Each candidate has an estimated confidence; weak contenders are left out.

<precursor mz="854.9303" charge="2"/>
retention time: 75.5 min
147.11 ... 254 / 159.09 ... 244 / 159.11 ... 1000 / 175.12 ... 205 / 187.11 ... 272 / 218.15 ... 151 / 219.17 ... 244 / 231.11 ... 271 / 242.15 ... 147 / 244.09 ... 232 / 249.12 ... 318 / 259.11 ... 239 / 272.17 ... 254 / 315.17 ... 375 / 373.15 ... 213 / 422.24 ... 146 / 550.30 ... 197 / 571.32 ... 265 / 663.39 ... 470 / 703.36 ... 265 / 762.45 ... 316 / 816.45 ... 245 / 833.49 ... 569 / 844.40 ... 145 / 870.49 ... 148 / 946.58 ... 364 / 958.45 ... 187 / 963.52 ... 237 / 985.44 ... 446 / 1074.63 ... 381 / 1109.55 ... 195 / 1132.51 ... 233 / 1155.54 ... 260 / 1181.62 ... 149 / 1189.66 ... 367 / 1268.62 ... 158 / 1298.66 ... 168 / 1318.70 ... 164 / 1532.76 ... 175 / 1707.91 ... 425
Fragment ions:
| m/z | ion |
|---|---|
| 147.11 | y1 |
| 422.24 | y3 |
| 550.30 | y4 |
| 663.39 | y5 |
| 762.45 | y6 |
| 833.49 | y7 |
| 946.58 | y8 |
| 1074.63 | y10 |
| 1189.66 | y11 |
| 1318.70 | y12 |
| 259.11 | b2-H2O |
| 373.15 | b3-H2O |
| 249.12 | a2 |
| 242.15 | int GAL |
| 244.09 | int DGA |
Possible peptides:
- EFNEDGALAVLQQFK, firm, 99%
Modifications: none
Molecular formula: C77H117N19O25
Precursor error: -0.4 ppm
Intensity explained: 39%
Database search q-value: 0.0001
Source protein: Heterogeneous nuclear ribonucleoprotein Q (SYNCRIP, O60506)
Protein positions: 67-81
Taxon: Homo sapiens
Residues the ladder does not order: E1-N3, G6-A7, Q13-F14
Probable co-eluting peptide: SVQMMTQSHSFSFTFLEDLQAK, charge 3, m/z 854.74; its peaks: b2 187.11, y2 218.15, b3 315.17, y6 703.36, y7 816.45, y8 963.52, y13 1532.76

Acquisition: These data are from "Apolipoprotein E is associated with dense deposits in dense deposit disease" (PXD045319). The sample was prepared from Homo sapiens. Sample details: material: laser-microdissected glomeruli (FFPE kidney biopsy); clinical group: dense deposit disease. The digestion used trypsin.